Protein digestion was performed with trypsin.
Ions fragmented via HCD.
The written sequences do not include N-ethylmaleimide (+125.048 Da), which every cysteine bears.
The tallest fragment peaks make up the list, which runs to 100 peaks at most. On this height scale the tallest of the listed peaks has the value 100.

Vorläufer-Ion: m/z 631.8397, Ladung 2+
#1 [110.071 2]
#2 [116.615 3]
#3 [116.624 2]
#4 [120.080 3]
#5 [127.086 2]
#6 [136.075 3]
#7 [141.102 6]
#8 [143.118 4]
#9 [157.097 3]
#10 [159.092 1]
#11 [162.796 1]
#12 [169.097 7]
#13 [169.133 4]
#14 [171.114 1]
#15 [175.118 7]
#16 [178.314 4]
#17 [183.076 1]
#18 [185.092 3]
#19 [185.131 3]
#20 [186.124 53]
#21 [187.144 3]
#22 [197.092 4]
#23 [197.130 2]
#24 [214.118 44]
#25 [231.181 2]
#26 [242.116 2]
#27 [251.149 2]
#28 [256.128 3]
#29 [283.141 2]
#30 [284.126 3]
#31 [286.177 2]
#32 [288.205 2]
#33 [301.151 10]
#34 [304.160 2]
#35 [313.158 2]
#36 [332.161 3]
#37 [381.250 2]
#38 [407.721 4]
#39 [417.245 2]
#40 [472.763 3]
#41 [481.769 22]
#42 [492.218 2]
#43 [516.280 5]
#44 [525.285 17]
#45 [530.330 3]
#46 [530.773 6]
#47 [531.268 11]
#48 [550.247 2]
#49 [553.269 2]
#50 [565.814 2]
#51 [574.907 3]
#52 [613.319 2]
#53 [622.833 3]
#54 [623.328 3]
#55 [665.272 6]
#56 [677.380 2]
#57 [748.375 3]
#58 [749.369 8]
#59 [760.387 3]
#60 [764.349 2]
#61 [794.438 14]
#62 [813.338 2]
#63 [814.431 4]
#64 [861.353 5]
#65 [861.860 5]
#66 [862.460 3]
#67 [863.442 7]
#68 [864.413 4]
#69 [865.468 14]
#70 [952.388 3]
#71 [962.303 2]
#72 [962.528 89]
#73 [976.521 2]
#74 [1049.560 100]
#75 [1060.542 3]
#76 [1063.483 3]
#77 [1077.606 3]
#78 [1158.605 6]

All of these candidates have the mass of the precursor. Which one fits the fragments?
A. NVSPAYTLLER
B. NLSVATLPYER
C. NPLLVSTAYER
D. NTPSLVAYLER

A. Counting the matched b and y ions gives 12 for A, 2 for B, 2 for C and 3 for D.

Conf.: high, 99%
Ion assignments:
imm(Y) 136.075
int PA-CO 141.102
int SP-CO 157.097
int PA 169.097
y1 175.118
int SP 185.092
a2 186.124
b2-NH3 197.092
b2 214.118
int SPA 256.128
b3-H2O 283.141
b3-NH3 284.126
b3 301.151
y2 304.160
int PAY 332.161
y3 417.245
y8-H2O(2+) 472.763
y8(2+) 481.769
y9-H2O(2+) 516.280
y9(2+) 525.285
y4 530.330
y10-H2O(2+) 565.814
prec-H2O(2+) 622.833
prec-NH3(2+) 623.328
y6 794.438
y7 865.468
y8 962.528
y9 1049.560